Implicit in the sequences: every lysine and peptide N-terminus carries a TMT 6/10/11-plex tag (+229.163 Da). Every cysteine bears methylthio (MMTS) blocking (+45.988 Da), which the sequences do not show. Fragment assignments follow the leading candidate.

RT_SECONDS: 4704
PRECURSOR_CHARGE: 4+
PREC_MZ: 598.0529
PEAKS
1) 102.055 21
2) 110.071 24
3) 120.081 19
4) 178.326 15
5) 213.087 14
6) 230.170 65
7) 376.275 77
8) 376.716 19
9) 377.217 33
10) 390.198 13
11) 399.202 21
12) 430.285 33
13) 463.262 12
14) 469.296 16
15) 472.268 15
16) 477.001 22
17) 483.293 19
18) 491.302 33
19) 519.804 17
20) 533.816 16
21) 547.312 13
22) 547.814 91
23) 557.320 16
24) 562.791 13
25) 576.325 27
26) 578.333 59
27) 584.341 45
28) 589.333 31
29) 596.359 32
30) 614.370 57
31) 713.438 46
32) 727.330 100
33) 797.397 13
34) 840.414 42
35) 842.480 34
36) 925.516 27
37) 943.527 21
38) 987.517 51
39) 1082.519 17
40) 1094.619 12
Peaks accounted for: 376.275 is y1, 491.302 is y2, 578.333 is y3, 727.330 is y4, 840.414 is y5, 430.285 is b2, 614.370 is b4, 713.438 is b5, 842.480 is b6, 943.527 is b7, 596.359 is b4-H2O, 925.516 is b7-H2O, 102.055 is imm(E), 230.170 is whole tag
Proposed peptide: SLPSVETLGCTSVICSDK
Estimated confidence: 0.99
Modifications: only the fixed ones; Calculated mass: 2388.1815 Da; Explained intensity: 52%; Bonds covered: 10 of 17; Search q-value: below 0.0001; Precursor neutral mass: 2388.182 Da; Order taken from the database: S1-L2, P3-S4, L8-V13

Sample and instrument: The biological source of the sample is Mus musculus. The peptides come from proteins digested with trypsin. The experiment used Orbitrap Fusion Lumos as its mass spectrometer.